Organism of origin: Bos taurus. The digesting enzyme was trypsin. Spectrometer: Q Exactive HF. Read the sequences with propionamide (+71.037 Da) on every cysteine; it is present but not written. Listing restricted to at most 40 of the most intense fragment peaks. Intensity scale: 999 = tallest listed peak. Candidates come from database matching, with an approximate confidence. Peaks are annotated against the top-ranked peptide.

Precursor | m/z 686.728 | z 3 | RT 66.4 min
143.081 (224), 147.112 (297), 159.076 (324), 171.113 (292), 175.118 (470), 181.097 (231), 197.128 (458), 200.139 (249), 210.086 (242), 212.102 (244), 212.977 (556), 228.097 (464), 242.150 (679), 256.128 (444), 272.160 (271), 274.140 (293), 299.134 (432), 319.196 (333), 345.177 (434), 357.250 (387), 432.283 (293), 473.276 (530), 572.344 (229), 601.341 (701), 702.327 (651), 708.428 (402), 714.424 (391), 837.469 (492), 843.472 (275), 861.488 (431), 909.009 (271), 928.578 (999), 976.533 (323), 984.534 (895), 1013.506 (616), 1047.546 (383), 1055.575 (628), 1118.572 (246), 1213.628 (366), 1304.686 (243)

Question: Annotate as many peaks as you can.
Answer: 175.12 y1, 473.28 y4, 601.34 y5, 714.42 y6, 861.49 y7, 976.53 y8, 1047.55 y9, 1304.69 y12, 909.01 y17 2+, 143.08 b2, 242.15 b3, 843.47 y16-H2O 2+, 272.16 GLT internal

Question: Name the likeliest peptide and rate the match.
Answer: AAVIGLTKSVAADFIQQGIR
Estimated confidence: high
Probably mixed in: SSVAVPYVIVPLK, 2+, precursor 686.41. Ions: 147.11 y1, 274.14 b3, 345.18 b4, 357.25 y3, 928.58 y8